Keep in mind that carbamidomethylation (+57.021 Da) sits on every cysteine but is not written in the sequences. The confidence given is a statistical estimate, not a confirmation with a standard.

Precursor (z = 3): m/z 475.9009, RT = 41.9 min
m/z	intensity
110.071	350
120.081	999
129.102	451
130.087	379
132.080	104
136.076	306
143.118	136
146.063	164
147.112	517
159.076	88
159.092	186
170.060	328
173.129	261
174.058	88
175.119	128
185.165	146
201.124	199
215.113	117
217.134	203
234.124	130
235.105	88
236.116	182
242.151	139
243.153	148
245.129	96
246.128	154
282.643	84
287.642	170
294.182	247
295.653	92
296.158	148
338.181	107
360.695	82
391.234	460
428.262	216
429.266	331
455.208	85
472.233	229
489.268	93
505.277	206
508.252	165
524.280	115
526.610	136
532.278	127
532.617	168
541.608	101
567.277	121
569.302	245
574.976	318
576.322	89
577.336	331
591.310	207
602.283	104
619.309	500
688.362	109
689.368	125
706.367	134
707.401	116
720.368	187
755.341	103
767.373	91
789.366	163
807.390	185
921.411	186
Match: WREFSTNNPFK
Match confidence: confident
Modified residues: none; Formula: C66H92N18O18; Precursor error: -2.0 ppm; Precursor neutral mass: 1424.681 Da
Ion assignments: 147.112 (y1), 294.182 (y2), 391.234 (y3), 505.277 (y4), 720.368 (y6), 360.695 (y6^2+), 472.233 (b3), 619.309 (b4), 807.390 (b6), 921.411 (b7), 129.102 (y1-H2O), 130.087 (y1-NH3), 455.208 (b3-NH3), 602.283 (b4-NH3), 789.366 (b6-H2O), 120.081 (F immonium), 159.092 (W immonium)

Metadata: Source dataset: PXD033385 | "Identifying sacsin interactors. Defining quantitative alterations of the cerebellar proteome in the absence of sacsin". Species in the dataset: Homo sapiens and Mus musculus. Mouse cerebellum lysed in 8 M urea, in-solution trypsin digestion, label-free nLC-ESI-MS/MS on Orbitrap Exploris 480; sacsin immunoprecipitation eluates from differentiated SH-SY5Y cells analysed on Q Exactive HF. Sample details: strain: C57BL/6; material: cerebellum; genotype: wild type; extract: whole tissue lysate (8 M urea); method: Orbitrap Exploris 480. For digestion, trypsin was used. Fragmentation type: HCD.